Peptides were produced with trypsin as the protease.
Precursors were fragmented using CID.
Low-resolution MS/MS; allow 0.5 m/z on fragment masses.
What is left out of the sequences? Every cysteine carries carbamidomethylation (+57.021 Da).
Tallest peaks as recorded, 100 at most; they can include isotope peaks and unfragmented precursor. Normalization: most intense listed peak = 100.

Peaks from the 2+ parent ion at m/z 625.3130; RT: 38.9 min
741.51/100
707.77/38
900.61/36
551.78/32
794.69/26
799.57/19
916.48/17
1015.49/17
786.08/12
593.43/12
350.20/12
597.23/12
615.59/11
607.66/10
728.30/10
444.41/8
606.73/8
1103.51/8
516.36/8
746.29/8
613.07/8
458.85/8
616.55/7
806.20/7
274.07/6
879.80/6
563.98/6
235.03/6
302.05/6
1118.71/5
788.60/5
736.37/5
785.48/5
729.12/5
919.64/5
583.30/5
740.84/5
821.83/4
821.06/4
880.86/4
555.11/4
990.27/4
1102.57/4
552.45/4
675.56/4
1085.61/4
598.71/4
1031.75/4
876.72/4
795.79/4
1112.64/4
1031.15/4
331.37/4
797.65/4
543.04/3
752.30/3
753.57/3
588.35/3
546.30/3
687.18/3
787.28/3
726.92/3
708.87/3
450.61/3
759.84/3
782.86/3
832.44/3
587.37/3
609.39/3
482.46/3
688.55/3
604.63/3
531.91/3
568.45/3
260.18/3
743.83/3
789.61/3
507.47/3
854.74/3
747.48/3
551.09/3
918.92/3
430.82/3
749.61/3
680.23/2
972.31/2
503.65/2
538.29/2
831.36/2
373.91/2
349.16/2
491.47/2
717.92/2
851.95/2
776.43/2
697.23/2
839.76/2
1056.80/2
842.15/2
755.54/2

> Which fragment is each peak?
235.03 = b2 | 260.18 = y2 | 331.37 = y3 | 350.20 = b3 | 444.41 = y4 | 551.78 = y10++ | 688.55 = y6 | 785.48 = y7-H2O | 806.20 = b7 | 900.61 = y8 | 1015.49 = y9 | 1102.57 = y10 | 1103.51 = b10

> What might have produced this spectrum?
M(+15.99)SDPDMILAIK
P(correct): 99%
Also possible: none found

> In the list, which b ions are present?
b2, b3, b7 and b10.